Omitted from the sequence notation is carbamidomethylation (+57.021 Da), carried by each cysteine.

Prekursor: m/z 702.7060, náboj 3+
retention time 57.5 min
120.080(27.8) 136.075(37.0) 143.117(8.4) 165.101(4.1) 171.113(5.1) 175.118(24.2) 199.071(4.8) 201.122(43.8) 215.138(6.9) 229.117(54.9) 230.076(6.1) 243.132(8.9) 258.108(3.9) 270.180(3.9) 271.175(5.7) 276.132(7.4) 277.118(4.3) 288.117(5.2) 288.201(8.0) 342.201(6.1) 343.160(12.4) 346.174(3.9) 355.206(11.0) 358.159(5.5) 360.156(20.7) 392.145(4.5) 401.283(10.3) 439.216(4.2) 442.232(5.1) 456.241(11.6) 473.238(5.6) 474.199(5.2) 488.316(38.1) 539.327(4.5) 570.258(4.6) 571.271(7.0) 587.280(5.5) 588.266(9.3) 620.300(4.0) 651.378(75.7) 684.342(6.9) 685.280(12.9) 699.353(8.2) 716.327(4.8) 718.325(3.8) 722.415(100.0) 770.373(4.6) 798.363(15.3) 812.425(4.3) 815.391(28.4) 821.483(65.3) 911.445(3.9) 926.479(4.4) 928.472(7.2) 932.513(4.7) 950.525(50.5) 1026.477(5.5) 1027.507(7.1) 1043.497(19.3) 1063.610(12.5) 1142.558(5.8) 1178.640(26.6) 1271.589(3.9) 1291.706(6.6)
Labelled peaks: y1 +R (175.12), y2 +L (288.20), y3 +L (401.28), y4 +S (488.32), y5 +Y (651.38), y6 +A (722.42), y7 +V (821.48), y8 +E (950.53), y9 +I (1063.61), y10 +D (1178.64), y11 +L (1291.71), b2 +VE (229.12), b3 +M (360.16), b4 +L (473.24), b5 +D (588.27), b7 +NL (815.39), b8 +L (928.47), b9 +D (1043.50), y2-NH3 (271.18), y8-H2O (932.51), b5-H2O (570.26), b6-NH3 (685.28), b7-NH3 (798.36), b8-NH3 (911.45), b9-NH3 (1026.48), a2 (201.12), int(VA-CO) (143.12), int(VA) (171.11), int(IE-CO) (215.14), int(DN) (230.08), int(IE) (243.13), int(LLD) (342.20), int(LDN) (343.16), int(DIE) (358.16), int(LDNL) (456.24), int(MLDN) (474.20), imm Y (136.08)
Ranking:
1. VEMLDNLLDIEVAYSLLR - 99%
Modified residues: none; Formula: C94H156N22O30S; Precursor mass error: -5.5 ppm; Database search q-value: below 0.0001; Protein's organism: Homo sapiens; Observed mass: 2105.096 Da; Order not fixed by the main ion series: V1-E2, N6-L7

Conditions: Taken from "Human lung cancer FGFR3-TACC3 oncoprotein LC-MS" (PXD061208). Biological source: Homo sapiens. Sample details: strain: A549; material: cell lysate immunoprecipitate; extract: anti-FLAG immunoprecipitation. The sample was digested using trypsin. Peptides were fragmented with HCD and the spectra were recorded on Orbitrap Exploris 480.